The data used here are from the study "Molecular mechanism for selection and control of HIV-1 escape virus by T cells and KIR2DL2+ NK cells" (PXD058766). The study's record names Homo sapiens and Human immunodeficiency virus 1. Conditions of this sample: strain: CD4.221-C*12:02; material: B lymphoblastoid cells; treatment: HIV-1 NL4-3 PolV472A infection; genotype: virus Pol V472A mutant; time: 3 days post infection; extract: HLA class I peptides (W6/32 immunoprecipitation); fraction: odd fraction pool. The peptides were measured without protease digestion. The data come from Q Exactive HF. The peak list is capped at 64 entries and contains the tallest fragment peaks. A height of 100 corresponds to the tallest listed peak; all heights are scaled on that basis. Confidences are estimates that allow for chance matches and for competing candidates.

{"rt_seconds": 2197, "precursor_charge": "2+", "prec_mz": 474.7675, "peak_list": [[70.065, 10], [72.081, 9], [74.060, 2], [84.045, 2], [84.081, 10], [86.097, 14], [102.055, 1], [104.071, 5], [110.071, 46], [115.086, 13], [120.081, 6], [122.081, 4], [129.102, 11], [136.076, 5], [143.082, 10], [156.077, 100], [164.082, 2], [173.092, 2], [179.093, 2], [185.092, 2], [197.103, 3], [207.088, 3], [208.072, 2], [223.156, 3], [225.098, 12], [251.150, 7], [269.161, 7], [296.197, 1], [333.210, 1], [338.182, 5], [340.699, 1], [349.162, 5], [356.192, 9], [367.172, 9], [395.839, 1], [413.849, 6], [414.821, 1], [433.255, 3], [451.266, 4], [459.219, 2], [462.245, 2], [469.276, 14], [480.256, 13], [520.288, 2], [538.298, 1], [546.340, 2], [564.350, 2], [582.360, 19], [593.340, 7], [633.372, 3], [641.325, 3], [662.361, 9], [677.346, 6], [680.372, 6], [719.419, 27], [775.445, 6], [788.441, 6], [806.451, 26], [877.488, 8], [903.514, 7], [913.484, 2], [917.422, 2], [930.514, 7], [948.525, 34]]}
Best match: AASHLLSIH [99%]
Formula: C42H69N13O12
Explained intensity: 77%
Precursor neutral mass: 947.520 Da
Fragment assignments: 156.077 = y1 | 269.161 = y2 | 356.192 = y3 | 469.276 = y4 | 582.360 = y5 | 719.419 = y6 | 806.451 = y7 | 877.488 = y8 | 143.082 = b2 | 367.172 = b4 | 480.256 = b5 | 593.340 = b6 | 680.372 = b7 | 251.150 = y2-H2O | 338.182 = y3-H2O | 451.266 = y4-H2O | 564.350 = y5-H2O | 788.441 = y7-H2O | 349.162 = b4-H2O | 462.245 = b5-H2O | 662.361 = b7-H2O | 775.445 = b8-H2O | 115.086 = a2 | 948.525 = parent | 197.103 = internal-SH-CO | 207.088 = internal-SH-H2O | 225.098 = internal-SH | 86.097 = immonium L/I | 110.071 = immonium H